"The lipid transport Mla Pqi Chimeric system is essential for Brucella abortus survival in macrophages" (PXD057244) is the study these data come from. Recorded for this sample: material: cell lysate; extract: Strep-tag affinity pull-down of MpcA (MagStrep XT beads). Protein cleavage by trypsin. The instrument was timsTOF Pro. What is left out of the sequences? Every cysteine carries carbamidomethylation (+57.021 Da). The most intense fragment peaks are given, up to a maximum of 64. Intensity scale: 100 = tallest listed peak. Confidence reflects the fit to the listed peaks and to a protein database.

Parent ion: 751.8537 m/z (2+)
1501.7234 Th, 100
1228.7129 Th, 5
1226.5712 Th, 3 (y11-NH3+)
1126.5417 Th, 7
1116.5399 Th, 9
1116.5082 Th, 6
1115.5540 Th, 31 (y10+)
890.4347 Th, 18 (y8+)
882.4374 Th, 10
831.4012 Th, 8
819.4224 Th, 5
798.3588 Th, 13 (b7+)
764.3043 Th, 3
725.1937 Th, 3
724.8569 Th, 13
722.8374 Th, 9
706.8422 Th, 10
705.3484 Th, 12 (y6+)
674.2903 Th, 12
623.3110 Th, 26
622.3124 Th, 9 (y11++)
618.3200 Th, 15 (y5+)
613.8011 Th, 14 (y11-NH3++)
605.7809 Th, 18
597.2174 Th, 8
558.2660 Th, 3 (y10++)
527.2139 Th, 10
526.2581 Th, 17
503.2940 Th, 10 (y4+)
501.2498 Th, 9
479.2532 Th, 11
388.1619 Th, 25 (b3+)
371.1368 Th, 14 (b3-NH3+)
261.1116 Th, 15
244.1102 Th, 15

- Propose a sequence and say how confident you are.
    MQQPQANSDIQSR - 99%

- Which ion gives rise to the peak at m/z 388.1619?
  m/z 388.1619 is identified as b3+, representing the first 3 residues (MQQ), charge 1+.